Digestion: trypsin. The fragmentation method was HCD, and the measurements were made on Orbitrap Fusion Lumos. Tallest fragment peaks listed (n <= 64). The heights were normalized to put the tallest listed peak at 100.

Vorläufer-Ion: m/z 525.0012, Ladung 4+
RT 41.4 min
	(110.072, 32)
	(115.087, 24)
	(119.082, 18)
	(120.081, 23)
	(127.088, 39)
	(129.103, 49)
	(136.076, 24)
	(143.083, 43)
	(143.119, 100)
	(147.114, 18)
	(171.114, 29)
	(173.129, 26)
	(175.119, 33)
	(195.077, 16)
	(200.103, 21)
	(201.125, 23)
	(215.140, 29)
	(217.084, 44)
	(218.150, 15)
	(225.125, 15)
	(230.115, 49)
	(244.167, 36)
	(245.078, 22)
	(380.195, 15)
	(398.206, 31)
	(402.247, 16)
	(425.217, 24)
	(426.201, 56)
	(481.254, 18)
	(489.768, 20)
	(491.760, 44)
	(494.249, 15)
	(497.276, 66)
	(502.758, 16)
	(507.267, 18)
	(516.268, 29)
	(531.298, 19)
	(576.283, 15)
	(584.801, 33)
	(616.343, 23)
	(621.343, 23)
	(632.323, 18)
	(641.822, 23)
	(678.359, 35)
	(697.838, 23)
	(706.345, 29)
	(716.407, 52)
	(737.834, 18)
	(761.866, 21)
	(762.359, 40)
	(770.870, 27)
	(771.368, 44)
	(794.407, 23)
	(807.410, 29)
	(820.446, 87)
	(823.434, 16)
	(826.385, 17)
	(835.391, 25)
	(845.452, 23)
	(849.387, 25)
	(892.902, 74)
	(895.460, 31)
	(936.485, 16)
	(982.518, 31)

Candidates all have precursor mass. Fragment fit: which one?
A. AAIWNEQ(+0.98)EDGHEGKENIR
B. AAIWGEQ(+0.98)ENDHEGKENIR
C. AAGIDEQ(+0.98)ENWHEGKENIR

C (AAGIDEQ(+0.98)ENWHEGKENIR). b and y ions matched in the spectrum: 8 for A, 8 for B and 15 for C.

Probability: 98%
Annotated peaks:
110.072: Imm-H
115.087: a2
143.083: b2
175.119: y1
200.103: b3
402.247: y3
491.760: y8^2
531.298: y4
576.283: y9-NH3^2
584.801: y9^2
641.822: y10^2
697.838: y11-NH3^2
706.345: y11^2
716.407: y6
761.866: y12-H2O^2
762.359: y12-NH3^2
770.870: y12^2
771.368: y12^2 isotope
826.385: y13-H2O^2
835.391: y13^2
845.452: y7
892.902: y14^2
982.518: y8